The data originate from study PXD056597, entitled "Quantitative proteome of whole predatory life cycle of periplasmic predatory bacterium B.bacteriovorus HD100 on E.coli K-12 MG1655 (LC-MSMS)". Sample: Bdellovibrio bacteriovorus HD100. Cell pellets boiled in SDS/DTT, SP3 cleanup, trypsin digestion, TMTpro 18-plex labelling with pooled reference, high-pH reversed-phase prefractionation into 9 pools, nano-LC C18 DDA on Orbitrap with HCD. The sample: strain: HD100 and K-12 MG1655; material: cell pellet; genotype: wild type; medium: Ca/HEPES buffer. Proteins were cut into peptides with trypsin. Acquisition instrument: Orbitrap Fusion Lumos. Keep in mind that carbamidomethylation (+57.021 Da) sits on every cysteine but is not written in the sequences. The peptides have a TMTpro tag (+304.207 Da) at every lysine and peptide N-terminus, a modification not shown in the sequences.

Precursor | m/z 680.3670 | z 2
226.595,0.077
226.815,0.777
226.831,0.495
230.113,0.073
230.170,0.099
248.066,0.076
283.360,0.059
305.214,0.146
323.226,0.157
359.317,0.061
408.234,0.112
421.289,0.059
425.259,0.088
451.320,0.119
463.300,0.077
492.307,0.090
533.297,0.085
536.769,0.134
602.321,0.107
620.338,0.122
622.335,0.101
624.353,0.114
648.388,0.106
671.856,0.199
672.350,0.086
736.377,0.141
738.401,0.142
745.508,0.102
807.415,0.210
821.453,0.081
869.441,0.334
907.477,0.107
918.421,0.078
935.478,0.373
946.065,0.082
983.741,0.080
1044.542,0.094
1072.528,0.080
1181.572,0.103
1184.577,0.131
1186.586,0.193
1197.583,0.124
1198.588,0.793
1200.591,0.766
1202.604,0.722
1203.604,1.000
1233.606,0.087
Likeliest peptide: WMNAQHLR, probability 0.99
Calculated monoisotopic mass: 1358.7202 Da | Precursor mass error: -0.6 ppm | Bond coverage: 6 of 7 | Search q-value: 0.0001 | Source protein: Glutamate--tRNA ligase (gltX, Q6MKR6) | Precursor neutral mass: 1358.719 Da
Annotation: 935.478 b5, 869.441 y7, 807.415 b4, 671.856 parent-NH3(2+), 305.214 whole tag, 738.401 y6, 736.377 b3, 536.769 b6(2+), 624.353 y5, 408.234 y3-NH3, 907.477 a5, 622.335 b2, 1044.542 a6, 425.259 y3, 1072.528 b6, 463.300 a1